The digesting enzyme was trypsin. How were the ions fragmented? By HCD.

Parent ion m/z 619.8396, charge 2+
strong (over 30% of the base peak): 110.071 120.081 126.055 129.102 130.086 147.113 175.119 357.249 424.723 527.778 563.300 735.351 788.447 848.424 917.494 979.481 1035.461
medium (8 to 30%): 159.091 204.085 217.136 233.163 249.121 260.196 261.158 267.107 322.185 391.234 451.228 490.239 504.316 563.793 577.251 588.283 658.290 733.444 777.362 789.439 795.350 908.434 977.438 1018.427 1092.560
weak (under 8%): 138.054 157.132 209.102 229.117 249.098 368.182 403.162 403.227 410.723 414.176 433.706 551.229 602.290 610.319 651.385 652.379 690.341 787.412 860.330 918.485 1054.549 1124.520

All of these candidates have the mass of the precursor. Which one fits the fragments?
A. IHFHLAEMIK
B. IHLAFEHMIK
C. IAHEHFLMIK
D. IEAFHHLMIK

C, namely IAHEHFLMIK.

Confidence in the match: 0.99
Ion assignments: 110.071 [Imm-H], 120.081 [Imm-F], 129.102 [y1-H2O], 130.086 [y1-NH3], 147.113 [y1], 157.132 [a2], 209.102 [internal AH], 233.163 [internal FL-CO], 249.098 [internal HE-H2O], 260.196 [y2], 261.158 [internal FL], 267.107 [internal HE], 322.185 [b3], 368.182 [b6²⁺], 391.234 [y3], 414.176 [internal EHF], 424.723 [b7²⁺], 451.228 [b4], 490.239 [b8²⁺], 504.316 [y4], 527.778 [y8²⁺], 563.300 [y9²⁺], 588.283 [b5], 651.385 [y5], 735.351 [b6], 788.447 [y6], 848.424 [b7], 917.494 [y7], 979.481 [b8], 1054.549 [y8], 1092.560 [b9]